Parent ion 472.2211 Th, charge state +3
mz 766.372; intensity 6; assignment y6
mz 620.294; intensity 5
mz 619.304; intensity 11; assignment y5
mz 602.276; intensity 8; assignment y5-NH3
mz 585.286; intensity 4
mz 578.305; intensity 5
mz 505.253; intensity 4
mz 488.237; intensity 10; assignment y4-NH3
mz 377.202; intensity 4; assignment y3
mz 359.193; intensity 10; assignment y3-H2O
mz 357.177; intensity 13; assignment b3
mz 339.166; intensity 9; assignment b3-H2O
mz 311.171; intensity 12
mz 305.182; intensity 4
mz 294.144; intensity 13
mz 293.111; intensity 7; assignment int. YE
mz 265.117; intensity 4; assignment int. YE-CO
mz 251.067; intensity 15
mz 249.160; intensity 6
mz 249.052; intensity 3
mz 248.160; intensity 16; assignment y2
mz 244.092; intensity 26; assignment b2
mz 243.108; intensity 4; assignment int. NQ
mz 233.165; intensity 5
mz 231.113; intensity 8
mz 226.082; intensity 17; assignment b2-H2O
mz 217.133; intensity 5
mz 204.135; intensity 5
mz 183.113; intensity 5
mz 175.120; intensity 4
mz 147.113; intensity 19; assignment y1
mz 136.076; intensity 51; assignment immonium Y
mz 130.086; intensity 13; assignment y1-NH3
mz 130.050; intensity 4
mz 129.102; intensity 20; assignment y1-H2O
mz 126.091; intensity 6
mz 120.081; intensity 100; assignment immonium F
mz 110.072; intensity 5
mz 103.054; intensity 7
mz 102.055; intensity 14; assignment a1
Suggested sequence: ENIYEFNQETK
Confidence: 0.99
Formula: C62H91N15O23 | Precursor error: +0.2 ppm | Backbone bonds with an ion: 7 of 10 | From protein: Larval serum protein 1 beta chain (Lsp1beta, P11996) | Location: 247-257 | Protein's organism: Drosophila melanogaster | Neutral mass: 1413.641 Da | Stretches of unproven order: E1-N2, Y4-E5, N7-Q8

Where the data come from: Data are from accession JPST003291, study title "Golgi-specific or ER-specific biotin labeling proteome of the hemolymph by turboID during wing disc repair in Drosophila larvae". The sample was sourced from Drosophila melanogaster. Sample details: material: larval hemolymph; genotype: fat body Mgat2-V5-TurboID (Golgi-targeted); treatment: wing disc ablation. Peptides were produced with trypsin as the protease. Mass spectrometer Q Exactive, fragmentation HCD.